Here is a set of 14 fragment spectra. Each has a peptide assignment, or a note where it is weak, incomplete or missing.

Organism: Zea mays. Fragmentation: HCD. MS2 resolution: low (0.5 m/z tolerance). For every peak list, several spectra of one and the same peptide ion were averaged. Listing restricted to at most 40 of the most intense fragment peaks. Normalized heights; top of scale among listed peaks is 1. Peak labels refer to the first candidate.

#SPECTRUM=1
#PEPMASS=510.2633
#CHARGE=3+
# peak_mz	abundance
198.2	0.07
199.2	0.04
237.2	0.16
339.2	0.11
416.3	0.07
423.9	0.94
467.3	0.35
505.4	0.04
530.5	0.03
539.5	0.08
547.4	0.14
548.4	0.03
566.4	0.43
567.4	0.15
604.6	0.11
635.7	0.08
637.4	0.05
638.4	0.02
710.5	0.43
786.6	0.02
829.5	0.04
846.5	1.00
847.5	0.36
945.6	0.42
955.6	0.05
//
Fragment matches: 846.5: y6+, 423.9: y6++, 566.4: b5-H2O+, 945.6: y7+, 847.5: y6+ 13C, 467.3: b4-H2O+, 567.4: b5-H2O+ 13C, 604.6: b10-H2O++, 339.2: b3-H2O+, 829.5: y6-NH3+
Top hit: QIDQVVHYLEER (0.90)

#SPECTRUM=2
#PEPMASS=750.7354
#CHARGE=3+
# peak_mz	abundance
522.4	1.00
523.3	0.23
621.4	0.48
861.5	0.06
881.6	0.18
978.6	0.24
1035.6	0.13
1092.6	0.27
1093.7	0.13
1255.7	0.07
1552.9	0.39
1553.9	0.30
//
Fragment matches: 522.4: y4+, 621.4: y5+, 1552.9: y14+, 1553.9: y14+ 13C, 1092.6: y10+, 978.6: y8+, 523.3: y4+ 13C, 881.6: y7+, 1035.6: y9+, 1093.7: y10+ 13C, 1255.7: b13-NH3+
Top hit: QLVATGKPESFGGPFLVPSYR (0.90)

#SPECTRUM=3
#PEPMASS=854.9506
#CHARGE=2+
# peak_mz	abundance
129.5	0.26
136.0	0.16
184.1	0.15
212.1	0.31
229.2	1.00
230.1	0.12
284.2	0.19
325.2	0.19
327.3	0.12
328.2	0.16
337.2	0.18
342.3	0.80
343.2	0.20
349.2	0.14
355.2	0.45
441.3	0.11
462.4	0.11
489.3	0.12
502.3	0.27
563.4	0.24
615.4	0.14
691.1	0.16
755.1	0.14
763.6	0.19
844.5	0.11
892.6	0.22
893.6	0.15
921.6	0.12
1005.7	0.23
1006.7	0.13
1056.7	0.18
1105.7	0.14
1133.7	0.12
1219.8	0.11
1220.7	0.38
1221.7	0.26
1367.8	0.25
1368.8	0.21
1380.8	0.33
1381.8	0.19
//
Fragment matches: 229.2: b2+, 342.3: b3+, 1220.7: y11+, 212.1: b2-NH3+, 1221.7: y11+ 13C, 1367.8: y12+, 563.4: y5+, 1005.7: y9+, 892.6: y8+, 1368.8: y12+ 13C, 763.6: y7+, 325.2: b3-NH3+, 893.6: y8+ 13C, 349.2: y3+, 1006.7: y9+ 13C, 1133.7: y10+, 489.3: b4+, 462.4: y4+
Top hit: NNLFSQLESITLAMK (0.99)

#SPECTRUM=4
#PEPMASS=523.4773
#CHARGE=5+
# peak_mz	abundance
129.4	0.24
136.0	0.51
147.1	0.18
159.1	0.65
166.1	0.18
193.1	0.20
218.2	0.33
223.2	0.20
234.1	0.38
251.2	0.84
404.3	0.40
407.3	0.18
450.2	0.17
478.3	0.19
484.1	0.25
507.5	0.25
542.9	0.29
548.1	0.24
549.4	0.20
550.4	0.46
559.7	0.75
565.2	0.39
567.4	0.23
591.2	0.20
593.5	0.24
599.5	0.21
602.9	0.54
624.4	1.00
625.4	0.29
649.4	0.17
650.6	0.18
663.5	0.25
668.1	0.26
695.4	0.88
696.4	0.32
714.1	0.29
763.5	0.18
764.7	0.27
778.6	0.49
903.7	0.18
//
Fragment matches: 624.4: y5+, 695.4: y6+, 251.2: b2+, 559.7: b15+++, 159.1: imm. W, 602.9: b16+++, 136.0: imm. Y, 550.4: b5+, 404.3: y3+, 218.2: y2+, 696.4: y6+ 13C, 625.4: y5+ 13C, 668.1: b12++, 507.5: b9++, 663.5: b6+, 567.4: y4+, 599.5: b11++, 549.4: y4-H2O+, 223.2: a2+, 147.1: y1+, 903.7: b16++
Top hit: LHGIEIVHNLAHLDNELAGYWAK (0.99)

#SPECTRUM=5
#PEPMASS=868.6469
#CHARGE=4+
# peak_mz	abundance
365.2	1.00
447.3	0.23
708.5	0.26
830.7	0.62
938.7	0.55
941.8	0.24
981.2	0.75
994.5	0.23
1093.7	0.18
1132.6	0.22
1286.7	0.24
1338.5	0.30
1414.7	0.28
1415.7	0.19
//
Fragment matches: 365.2: b3+, 830.7: y13++, 1338.5: y23++, 1414.7: b13+, 1286.7: b12+, 994.5: y8+, 447.3: b4-NH3+, 1415.7: b13+ 13C, 1093.7: y18++ or b20-H2O++
Top hit: NSYVVPHSESADQVAIDIDYHHNM[Oxidation]YASHQK (0.60) / something else (0.40)

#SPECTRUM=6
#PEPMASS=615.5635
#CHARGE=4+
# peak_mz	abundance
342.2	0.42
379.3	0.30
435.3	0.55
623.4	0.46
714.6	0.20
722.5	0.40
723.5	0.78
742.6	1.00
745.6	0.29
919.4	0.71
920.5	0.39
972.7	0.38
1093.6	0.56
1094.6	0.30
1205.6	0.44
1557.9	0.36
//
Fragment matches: 742.6: b7+, 723.5: y7+, 1093.6: y11+, 435.3: y4-NH3+, 972.7: b9+, 1094.6: y11+ 13C, 714.6: a7+
Top hit: LHPALPLMVPHC[Carbamidomethyl]PSADATVGGYR (0.60) / something else (0.40)

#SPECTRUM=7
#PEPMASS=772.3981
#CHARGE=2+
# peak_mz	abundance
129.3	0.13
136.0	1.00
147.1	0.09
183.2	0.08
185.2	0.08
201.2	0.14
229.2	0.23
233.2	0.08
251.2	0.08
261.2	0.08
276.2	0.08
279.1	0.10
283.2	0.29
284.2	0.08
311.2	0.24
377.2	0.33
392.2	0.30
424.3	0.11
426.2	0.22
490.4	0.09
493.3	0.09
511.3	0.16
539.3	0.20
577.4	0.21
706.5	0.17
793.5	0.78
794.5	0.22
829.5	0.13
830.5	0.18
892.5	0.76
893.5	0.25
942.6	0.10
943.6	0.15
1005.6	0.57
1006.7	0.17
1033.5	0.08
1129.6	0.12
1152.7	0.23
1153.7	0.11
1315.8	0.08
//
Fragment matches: 136.0: imm. Y, 793.5: y7+, 892.5: y8+, 1005.6: y9+, 377.2: y3+, 392.2: b3+, 893.5: y8+ 13C, 1152.7: y10+, 229.2: b2+, 794.5: y7+ 13C, 577.4: y5+, 539.3: b4+, 1006.7: y9+ 13C, 706.5: y6+, 511.3: a4+, 201.2: a2+, 1153.7: y10+ 13C, 147.1: y1+, 490.4: y4+, 276.2: y2+, 1315.8: y11+
Top hit: LDYFLVSESITEK (0.99)

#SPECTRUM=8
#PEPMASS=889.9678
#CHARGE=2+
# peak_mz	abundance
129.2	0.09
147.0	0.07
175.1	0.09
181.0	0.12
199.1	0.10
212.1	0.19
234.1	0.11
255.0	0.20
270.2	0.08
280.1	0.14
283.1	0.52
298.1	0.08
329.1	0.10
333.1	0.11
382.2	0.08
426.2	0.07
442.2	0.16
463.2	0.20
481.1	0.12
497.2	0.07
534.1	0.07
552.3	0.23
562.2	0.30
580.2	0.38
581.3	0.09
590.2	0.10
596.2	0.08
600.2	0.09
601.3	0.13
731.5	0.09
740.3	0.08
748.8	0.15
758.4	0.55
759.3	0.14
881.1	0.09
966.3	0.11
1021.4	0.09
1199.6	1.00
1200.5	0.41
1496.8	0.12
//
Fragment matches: 1199.6: y13+, 758.4: y8+, 283.1: b4+, 1200.5: y13+ 13C, 580.2: b7+, 562.2: b7-H2O+, 552.3: a7+, 255.0: a4+, 463.2: b6-H2O+, 212.1: b3+, 748.8: y16++, 759.3: y8+ 13C, 481.1: b6+, 1496.8: y16+, 234.1: y2+, 333.1: y3+, 590.2: y6+, 1021.4: b12+, 881.1: prec-H2O++, 581.3: b7+ 13C, 600.2: y13++, 740.3: y8-H2O+, 147.0: y1+
Top hit: PGGAPTVPAGTDPATGVVSK (0.99)

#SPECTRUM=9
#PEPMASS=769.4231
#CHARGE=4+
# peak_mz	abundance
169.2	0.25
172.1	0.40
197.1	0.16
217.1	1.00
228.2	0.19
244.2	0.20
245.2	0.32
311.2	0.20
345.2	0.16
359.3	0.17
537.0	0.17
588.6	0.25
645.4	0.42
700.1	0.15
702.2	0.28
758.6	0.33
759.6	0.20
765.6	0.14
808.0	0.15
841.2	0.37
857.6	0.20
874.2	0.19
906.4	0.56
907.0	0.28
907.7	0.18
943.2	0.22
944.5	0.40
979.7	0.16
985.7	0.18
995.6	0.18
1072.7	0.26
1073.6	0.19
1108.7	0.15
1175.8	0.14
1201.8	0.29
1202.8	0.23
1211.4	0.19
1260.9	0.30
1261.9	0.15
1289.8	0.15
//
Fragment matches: 217.1: a2+, 906.4: y24+++, 645.4: y5+, 944.5: y25+++ or b25+++, 841.2: y22+++, 758.6: y6+, 245.2: b2+, 1260.9: y22++, 1201.8: y10+, 1072.7: y9+, 244.2: y2+, 759.6: y6+ 13C, 857.6: y7+, 1211.4: y21++, 874.2: y23+++, 1073.6: y9+ 13C, 985.7: y8+, 537.0: y9++, 359.3: b3+, 345.2: y3+, 808.0: y21+++
Top hit: MLNPVVEALRPIAEINIESQVLYHTPK (0.99)

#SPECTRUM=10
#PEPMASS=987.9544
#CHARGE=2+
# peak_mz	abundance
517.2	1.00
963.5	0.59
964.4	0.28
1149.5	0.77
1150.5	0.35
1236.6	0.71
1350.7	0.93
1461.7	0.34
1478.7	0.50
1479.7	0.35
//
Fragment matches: 517.2: y4+, 1350.7: y12+, 1149.5: y10+, 1236.6: y11+, 963.5: y8+, 1478.7: y13+, 1150.5: y10+ 13C, 1479.7: y13+ 13C, 964.4: y8+ 13C
Top hit: M[Oxidation]YWQNSGEYLAVQVDR (0.80) / MYW[Oxidation]QNSGEYLAVQVDR (0.10)
Same sequence; the site is what is uncertain.

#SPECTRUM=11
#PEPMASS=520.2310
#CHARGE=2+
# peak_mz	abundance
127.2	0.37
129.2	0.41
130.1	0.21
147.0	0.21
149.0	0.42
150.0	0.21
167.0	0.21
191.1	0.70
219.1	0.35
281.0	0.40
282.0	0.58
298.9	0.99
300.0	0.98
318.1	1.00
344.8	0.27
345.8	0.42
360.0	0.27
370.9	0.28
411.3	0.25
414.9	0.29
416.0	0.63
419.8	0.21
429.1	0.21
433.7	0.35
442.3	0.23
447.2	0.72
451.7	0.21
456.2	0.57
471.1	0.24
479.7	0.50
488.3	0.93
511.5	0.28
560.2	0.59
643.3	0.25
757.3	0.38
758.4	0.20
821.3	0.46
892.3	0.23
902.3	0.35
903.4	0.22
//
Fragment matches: 318.1: y4+, 447.2: y5+, 191.1: a2+, 560.2: y6+, 821.3: y8+, 219.1: b2+, 411.3: y8++, 892.3: y9+, 429.1: y5-H2O+, 147.0: y1+
Top hit: M[Oxidation]ANM[Oxidation]LEGGGK (0.99)

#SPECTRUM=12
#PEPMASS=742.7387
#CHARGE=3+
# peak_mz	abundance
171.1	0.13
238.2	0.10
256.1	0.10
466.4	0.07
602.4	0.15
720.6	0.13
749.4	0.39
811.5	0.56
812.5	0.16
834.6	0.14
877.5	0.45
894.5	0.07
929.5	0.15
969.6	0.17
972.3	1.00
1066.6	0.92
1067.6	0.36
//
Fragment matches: 972.3: y19++, 1066.6: y10+, 811.5: y7+, 1067.6: y10+ 13C, 969.6: y9+, 812.5: y7+ 13C, 171.1: b2+, 256.1: a3+
Top hit: LGLPPEDPAAAKPSAPLPVEEK (0.60) / something else (0.40)

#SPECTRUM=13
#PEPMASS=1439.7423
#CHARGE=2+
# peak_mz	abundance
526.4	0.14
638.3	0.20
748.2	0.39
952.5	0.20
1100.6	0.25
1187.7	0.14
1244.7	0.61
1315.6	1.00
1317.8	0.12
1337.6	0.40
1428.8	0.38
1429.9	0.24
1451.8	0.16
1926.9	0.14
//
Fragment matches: 1315.6: y13+, 1244.7: y12+, 1337.6: b11+, 1428.8: y14+, 1100.6: y10+, 1429.9: y14+ 13C, 638.3: b5+, 952.5: b7+, 1187.7: y11+
Top hit: LPYYTQWGQSLLIAGSEPALGSWNVK (0.90)

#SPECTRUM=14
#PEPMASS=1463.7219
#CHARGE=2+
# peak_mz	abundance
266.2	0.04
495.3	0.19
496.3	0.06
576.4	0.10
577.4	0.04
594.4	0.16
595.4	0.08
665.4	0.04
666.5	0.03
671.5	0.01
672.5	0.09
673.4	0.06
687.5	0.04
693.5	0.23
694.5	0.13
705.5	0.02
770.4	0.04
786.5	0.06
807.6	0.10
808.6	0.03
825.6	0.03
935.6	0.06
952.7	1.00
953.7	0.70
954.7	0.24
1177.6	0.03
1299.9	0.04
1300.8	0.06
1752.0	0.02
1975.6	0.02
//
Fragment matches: 952.7: y9+, 953.7: y9+ 13C, 672.5: b7+, 786.5: b8+, 935.6: y9-NH3+, 687.5: y6+, 1299.9: y12+, 266.2: b3-H2O+, 1177.6: b11+
Top hit: PADGAM[Oxidation]INYVEGDMFSFIPPAQTVVLK (0.55) / something else (0.45)